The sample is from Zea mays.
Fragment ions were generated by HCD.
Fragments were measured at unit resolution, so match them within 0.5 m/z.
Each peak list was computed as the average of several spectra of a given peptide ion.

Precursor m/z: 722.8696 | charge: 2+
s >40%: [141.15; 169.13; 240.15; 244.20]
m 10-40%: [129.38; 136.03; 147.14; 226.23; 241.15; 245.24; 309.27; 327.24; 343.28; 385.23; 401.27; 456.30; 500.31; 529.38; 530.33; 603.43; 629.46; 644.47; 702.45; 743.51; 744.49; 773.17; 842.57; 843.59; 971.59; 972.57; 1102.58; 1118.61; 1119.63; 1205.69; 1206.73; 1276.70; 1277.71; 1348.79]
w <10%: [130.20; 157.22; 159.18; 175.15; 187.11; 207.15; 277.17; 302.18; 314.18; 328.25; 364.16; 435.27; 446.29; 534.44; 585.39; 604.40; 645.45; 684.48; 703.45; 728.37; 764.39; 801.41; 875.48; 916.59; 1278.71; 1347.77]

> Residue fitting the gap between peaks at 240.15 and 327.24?
The gap amounts to 87.09; the matching residue is serine (S) at residue mass 87.03.

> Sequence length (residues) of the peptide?
14 residues.

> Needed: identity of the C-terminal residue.
K = lysine.

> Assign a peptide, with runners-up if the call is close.
PAASFEVVDGEVPK
Reliability: 99%

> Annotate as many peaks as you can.
141.15 a2, 147.14 y1, 169.13 b2, 226.23 y2-18, 240.15 b3, 244.20 y2, 309.27 b4-18, 327.24 b4, 343.28 y3, 446.29 a5, 456.30 b5-18, 529.38 y5, 530.33 y5 isotope, 585.39 b6-18, 603.43 b6 or y11(2+), 644.47 y6, 645.45 y6 isotope, 684.48 b7-18, 702.45 b7, 703.45 b7 isotope, 743.51 y7, 744.49 y7 isotope, 801.41 b8, 842.57 y8, 843.59 y8 isotope, 916.59 b9, 971.59 y9, 972.57 y9 isotope, 1102.58 b11, 1118.61 y10, 1119.63 y10 isotope, 1205.69 y11, 1206.73 y11 isotope, 1276.70 y12, 1277.71 y12 isotope, 1347.77 y13

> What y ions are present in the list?
y1, y2, y3, y5, y6, y7, y8, y9, y10, y11, y12 and y13.

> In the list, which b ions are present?
b2, b3, b4, b7, b8, b9 and b11.

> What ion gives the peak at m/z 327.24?
mz=327.24; ion=b4; description=the first 4 residues (PAAS), charge 1+